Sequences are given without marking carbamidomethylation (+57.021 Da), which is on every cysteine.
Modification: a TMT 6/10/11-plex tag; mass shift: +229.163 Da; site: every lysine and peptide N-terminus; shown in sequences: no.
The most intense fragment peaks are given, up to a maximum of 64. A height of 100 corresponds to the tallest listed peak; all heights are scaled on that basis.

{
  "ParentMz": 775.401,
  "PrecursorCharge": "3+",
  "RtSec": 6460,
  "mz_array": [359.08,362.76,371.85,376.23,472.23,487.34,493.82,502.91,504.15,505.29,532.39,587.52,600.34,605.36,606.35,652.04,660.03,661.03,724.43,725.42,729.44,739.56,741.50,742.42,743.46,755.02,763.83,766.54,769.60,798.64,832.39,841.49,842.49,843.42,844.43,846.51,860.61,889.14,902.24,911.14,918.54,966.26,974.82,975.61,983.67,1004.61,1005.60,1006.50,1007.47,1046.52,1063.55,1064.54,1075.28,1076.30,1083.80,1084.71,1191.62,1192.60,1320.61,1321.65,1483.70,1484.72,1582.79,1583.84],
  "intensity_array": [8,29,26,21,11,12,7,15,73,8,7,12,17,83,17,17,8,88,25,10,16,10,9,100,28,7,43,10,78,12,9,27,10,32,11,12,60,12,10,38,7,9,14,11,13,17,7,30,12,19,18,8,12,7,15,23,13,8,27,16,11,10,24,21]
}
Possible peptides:
1. EIQENYGQEYVHTQK (prob. 0.99)
PTMs: only the fixed ones | Elemental formula: C97[13C]8H160N24[15N]2O33 | Matched intensity: 81% | Cleavages seen: 14 of 14 | Source protein: Estradiol 17-beta-dehydrogenase 2 (Hsd17b2, Q62730) | Location: 291-305 | Measured neutral mass: 2323.181 Da | Order taken from the database: none
Fragment matches: 371.85 y4²⁺; 376.23 y1; 472.23 b2; 487.34 y2-NH3; 493.82 y6-H2O²⁺; 502.91 y6²⁺; 504.15 y2; 505.29 y2 iso1; 532.39 b7²⁺; 587.52 b8-H2O²⁺; 600.34 b3; 605.36 y3; 606.35 y3 iso1; 652.04 b9-H2O²⁺; 660.03 y9²⁺; 661.03 b9²⁺; 724.43 y4-H2O; 729.44 b4; 741.50 y10²⁺; 742.42 y4; 743.46 y4 iso1; 769.60 precursor-H2O³⁺; 798.64 y11²⁺; 841.49 y5; 842.49 y5 iso1; 843.42 b5; 844.43 b5 iso1; 860.61 b12²⁺; 911.14 b13²⁺; 983.67 y14²⁺; 1004.61 y6; 1005.60 y6 iso1; 1006.50 b6; 1007.47 b6 iso1; 1046.52 b7-NH3; 1063.55 b7; 1064.54 b7 iso1; 1191.62 b8; 1192.60 b8 iso1; 1320.61 b9; 1321.65 b9 iso1; 1483.70 b10; 1484.72 b10 iso1; 1582.79 b11; 1583.84 b11 iso1

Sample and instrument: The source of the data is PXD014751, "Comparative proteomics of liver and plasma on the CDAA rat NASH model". Species: Rattus norvegicus. Peptides were generated by digestion with trypsin. Precursors were fragmented using CID; instrument: Orbitrap Fusion Lumos. Expect fragment mass errors of up to 0.5 m/z.